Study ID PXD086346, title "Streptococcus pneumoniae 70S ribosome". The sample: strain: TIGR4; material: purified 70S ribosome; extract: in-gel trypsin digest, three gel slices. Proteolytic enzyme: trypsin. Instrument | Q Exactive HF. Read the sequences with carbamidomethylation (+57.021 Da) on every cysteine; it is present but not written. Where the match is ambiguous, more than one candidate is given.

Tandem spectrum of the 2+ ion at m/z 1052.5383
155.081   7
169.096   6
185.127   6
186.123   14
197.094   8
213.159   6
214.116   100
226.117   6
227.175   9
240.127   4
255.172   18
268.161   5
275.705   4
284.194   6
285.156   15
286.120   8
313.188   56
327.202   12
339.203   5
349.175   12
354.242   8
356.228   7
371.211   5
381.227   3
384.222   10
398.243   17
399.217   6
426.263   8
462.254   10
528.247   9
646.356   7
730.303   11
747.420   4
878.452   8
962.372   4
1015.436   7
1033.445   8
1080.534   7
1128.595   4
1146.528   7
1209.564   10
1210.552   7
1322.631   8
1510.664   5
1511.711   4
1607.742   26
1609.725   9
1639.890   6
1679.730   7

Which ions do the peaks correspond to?
y3 +SDK 349.175
y4 +L 462.254
y7 +TAI 747.420
y8 +M 878.452
y10 +SD 1080.534
y11 +E 1209.564
y12 +I 1322.631
y15 +PGM 1607.742
b2 +VN 214.116
b3 +V 313.188
b4 +I 426.263
b2-NH3 197.094
b15-H2O 1511.711
a2 186.123
int(PG) 155.081
int(AP) 169.096
int(IA) 185.127
int(VI) 213.159
int(APG) 226.117
int(IL) 227.175
int(VIA) 284.194
int(PGM) 286.120
int(NVI) 327.202
int(IAPG) 339.203
int(PGMIE) 528.247

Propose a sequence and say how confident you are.
VNVIAPGMIESDMTAILSDK
Confidence: 0.99

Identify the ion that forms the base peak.
m/z 214.116 is labelled b2, which refers to the first 2 residues (VN), charge 1+.

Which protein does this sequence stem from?
3-oxoacyl-[acyl-carrier-protein] reductase (fabG, A0A0H2UNR2), residues 178 to 197.

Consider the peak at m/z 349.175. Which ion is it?
The identity of the m/z 349.175 peak is y3: the last 3 residues (SDK), charge 1+.